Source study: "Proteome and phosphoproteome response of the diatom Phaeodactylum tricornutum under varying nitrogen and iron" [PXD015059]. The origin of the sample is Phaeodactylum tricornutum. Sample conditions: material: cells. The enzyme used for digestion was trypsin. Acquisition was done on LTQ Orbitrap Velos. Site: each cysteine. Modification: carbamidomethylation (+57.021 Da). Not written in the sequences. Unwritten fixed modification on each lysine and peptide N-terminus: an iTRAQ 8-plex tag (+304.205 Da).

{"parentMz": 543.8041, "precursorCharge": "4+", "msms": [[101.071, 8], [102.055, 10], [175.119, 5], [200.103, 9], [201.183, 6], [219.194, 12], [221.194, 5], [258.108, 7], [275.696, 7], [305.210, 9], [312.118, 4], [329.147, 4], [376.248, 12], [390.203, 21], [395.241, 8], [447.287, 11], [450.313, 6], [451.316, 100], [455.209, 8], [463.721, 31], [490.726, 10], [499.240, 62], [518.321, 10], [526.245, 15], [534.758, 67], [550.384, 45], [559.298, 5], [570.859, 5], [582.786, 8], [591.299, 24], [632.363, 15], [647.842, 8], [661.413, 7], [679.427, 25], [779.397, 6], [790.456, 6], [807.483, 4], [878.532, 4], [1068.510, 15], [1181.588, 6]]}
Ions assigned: [(101.071, "immonium Q"), (102.055, "immonium E"), (200.103, "int. AQ"), (258.108, "int. QE"), (275.696, "y2^2"), (305.210, "cleaved tag"), (376.248, "b1"), (395.241, "y4-H2O^2"), (447.287, "b2"), (451.316, "y1"), (518.321, "b3"), (550.384, "y2"), (632.363, "b4"), (661.413, "y3-H2O"), (679.427, "y3"), (779.397, "b5"), (790.456, "y4-NH3"), (807.483, "y4"), (1068.510, "b8"), (1181.588, "b9")]
Possible identities:
1. AAANM[+15.9949]M[+15.9949]AALLAQEVK (confidence 99%)
Modified residues: oxidation on M5 and oxidation on M6 | Molecular formula: C79[13C]14H162N24[15N]2O28S2 | Monoisotopic mass: 2171.1904 Da | Error: -1.4 ppm | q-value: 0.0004 | Protein match: Short-chain dehydrogenase (PTTT1_LOCUS43901, A0A8J9SCX4) | Protein positions: 83-97 | Measured neutral mass: 2171.187 Da | Residues whose order the peaks leave open: M6-A8, L10-A11